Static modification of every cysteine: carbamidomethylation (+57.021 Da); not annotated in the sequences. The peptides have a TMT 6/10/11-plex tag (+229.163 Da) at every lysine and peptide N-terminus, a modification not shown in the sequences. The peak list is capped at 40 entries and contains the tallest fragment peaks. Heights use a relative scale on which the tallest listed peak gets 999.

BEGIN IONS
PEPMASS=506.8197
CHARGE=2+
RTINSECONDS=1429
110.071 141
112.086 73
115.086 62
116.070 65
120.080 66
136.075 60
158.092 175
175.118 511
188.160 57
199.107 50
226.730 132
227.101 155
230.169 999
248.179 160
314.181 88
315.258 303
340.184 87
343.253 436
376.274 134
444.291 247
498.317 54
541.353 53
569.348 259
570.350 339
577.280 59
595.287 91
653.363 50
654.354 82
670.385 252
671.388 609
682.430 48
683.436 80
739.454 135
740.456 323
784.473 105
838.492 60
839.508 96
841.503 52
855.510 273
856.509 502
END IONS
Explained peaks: 112.086 = imm R-NH3 | 158.092 = y1-NH3 | 175.118 = y1 | 230.169 = whole tag | 314.181 = y3-NH3 | 315.258 = a1 | 340.184 = int PEI | 343.253 = b1 | 444.291 = y4 | 541.353 = a3 | 569.348 = b3 | 653.363 = y6-NH3 | 670.385 = y6 | 682.430 = b4 | 739.454 = b5
Best candidate: LPEIGVR - confident
Modifications: only the fixed ones
Mass error: -3.1 ppm
Backbone bonds with an ion: 5 of 6
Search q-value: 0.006
Neutral mass: 1011.625 Da
Order taken from the database: P2-E3

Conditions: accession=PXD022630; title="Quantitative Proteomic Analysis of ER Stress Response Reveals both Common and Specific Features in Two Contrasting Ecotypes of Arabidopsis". The material is from Arabidopsis thaliana. Sample details: material: whole seedlings. Protein digestion was performed with trypsin. The fragmentation method was HCD, and the measurements were made on Q Exactive.